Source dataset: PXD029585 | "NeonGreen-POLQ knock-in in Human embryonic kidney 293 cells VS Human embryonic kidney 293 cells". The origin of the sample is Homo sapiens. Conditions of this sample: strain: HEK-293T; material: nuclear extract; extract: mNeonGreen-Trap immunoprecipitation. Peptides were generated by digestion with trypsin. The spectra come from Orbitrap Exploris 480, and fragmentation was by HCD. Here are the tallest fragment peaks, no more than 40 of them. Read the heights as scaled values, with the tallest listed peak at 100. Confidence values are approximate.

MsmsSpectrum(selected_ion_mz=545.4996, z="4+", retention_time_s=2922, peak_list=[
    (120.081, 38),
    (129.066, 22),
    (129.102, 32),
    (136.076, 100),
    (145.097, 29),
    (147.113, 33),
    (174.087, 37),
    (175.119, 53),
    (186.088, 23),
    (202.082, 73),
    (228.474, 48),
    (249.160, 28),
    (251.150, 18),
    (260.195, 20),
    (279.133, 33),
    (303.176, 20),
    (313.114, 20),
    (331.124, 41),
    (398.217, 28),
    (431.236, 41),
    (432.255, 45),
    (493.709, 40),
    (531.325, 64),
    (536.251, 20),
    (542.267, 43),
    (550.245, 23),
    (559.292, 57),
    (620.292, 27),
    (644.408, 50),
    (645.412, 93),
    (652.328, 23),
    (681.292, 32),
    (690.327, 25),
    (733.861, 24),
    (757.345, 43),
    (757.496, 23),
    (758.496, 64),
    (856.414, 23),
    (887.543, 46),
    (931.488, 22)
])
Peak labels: 175.119 is y(1) +R; 303.176 is y(2) +Q; 431.236 is y(3) +Q; 559.292 is y(4) +Q; 690.327 is y(5) +M; 186.088 is b(2) +GQ; 493.709 is b(8)^2; 550.245 is b(9)^2 +I; 681.292 is b(11)^2 +FD; 542.267 is y(4)-17; 120.081 is immonium F; 136.076 is immonium Y
Candidate: GQYEHYHAIFDQMQQQR [confident]
Precursor error: -0.4 ppm; Protein match: Serine/threonine-protein kinase Nek1 (NEK1, Q96PY6); Protein's organism: Homo sapiens; Order taken from the database: G1-Q2, Y3-A8, F10-D11